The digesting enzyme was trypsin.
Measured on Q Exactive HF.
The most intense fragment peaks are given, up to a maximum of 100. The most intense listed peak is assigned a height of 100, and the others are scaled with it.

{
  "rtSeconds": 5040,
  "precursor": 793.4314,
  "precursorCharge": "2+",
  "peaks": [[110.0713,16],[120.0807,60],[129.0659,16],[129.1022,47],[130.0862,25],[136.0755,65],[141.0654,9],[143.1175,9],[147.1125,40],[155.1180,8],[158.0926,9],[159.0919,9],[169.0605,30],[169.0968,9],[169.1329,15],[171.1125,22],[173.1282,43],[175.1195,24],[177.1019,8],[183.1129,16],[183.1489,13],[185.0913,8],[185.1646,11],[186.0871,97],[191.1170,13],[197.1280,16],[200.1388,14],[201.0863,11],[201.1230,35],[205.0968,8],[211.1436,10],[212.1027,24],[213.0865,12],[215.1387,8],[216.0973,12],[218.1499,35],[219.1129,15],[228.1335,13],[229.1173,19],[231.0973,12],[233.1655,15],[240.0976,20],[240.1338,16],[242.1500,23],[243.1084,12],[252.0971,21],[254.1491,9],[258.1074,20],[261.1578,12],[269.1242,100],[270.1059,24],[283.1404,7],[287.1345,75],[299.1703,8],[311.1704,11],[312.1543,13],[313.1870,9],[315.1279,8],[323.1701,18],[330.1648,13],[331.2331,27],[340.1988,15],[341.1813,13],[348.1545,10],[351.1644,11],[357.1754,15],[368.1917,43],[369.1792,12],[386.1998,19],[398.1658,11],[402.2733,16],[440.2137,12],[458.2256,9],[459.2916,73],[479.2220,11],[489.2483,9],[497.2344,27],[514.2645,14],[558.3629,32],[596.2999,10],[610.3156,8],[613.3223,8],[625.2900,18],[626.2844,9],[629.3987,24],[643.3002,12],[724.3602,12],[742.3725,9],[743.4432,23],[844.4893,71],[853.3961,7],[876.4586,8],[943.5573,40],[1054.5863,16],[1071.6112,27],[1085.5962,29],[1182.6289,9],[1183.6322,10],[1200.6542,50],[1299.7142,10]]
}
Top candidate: no reliable match
Neutral mass: 1584.848 Da